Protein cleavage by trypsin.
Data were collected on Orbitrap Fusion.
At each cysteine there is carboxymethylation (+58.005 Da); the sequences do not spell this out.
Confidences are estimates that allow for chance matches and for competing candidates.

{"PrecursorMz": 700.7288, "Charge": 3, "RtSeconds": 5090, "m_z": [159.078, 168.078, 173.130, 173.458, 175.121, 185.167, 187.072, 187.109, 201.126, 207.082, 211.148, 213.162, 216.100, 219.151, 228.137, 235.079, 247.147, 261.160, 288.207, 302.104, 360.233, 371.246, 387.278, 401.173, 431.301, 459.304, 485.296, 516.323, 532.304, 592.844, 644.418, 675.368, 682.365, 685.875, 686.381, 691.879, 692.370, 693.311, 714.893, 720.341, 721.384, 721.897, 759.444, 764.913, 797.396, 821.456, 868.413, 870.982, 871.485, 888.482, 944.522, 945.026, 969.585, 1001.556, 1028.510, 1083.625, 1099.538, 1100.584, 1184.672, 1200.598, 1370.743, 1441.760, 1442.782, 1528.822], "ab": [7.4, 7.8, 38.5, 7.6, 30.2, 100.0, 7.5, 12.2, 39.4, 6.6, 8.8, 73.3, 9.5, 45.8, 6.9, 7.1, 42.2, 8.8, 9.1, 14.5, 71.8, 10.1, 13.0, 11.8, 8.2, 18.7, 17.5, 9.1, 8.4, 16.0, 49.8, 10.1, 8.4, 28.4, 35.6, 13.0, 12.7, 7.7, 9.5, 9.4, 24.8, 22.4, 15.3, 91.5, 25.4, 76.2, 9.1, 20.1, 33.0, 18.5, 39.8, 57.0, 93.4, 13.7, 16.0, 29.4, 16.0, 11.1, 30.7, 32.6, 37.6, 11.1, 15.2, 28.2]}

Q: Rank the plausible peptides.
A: VIFVISAGETNPLDKEVLR (high)

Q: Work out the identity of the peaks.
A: y1 = 175.12; y2 = 288.21; y3 = 387.28; y4 = 516.32; y5 = 644.42; y6 = 759.44; y8 = 969.59; y8^2 = 485.30; y9 = 1083.63; y10 = 1184.67; y10^2 = 592.84; y12 = 1370.74; y12^2 = 685.88; y14 = 1528.82; y14^2 = 764.91; y15^2 = 821.46; y16^2 = 870.98; y17^2 = 944.52; b2 = 213.16; b3 = 360.23; b4 = 459.30; a2 = 185.17; internal SA = 159.08; internal IS-28 = 173.13; internal GE = 187.07; internal IS = 201.13; internal PL = 211.15; internal TN = 216.10; internal FV-28 = 219.15; internal FV = 247.15; y12^2 isotope = 686.38; y16^2 isotope = 871.49; y17^2 isotope = 945.03

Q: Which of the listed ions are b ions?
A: b2, b3 and b4.

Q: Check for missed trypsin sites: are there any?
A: missed=1; after K15.

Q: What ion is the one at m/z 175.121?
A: m/z 175.121 represents y1, namely the last residue (R), charge 1+.

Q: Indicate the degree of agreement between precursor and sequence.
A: The m/z should be 700.7282 in theory, so the error is +0.9 ppm.